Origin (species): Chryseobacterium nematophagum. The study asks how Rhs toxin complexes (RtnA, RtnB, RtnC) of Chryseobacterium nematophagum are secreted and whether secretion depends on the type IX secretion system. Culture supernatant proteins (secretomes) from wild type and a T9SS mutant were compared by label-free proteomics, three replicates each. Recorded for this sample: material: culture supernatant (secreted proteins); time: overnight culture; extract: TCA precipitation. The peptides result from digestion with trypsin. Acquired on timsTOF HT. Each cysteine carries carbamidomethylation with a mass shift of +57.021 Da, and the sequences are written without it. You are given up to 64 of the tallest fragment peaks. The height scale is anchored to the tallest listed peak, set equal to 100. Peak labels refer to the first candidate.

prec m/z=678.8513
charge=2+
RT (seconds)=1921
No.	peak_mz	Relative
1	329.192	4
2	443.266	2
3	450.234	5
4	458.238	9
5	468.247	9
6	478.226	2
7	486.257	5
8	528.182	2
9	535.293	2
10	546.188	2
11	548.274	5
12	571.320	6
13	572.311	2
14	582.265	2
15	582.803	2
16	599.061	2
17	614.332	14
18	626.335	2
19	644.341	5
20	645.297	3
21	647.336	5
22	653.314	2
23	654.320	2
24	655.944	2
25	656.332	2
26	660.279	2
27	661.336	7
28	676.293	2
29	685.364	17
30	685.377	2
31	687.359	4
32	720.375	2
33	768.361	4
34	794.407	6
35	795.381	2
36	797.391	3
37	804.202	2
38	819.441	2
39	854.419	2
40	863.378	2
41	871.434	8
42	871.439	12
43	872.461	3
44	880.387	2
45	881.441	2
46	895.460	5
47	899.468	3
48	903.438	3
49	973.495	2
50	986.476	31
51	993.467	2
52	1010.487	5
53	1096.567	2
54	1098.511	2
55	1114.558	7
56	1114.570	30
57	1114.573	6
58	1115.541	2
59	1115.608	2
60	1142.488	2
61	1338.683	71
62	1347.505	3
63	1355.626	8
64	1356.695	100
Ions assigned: y3 at 329.192; y4 at 458.238; y5 at 571.320; y6 at 685.364; y7 at 871.439; y8 at 986.476; y9 at 1114.570; y10++ at 614.332; b4 at 486.257; b7 at 899.468; b7++ at 450.234; y7-NH3 at 854.419; y9-H2O at 1096.567; b4-H2O at 468.247; b5-H2O at 654.320; b6-H2O at 768.361; b7-H2O at 881.441; b8-H2O at 1010.487; parent at 1356.695
Proposed sequence: ELKDWNIEGPR
Estimated confidence: almost certain, 99%
Other candidates: -
Chemical formula: C60H93N17O19
Calculated monoisotopic mass: 1355.6834 Da
Intensity explained: 56%
Cleavages seen: 8 of 10
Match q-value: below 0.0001
Order not fixed by the main ion series: G9-R11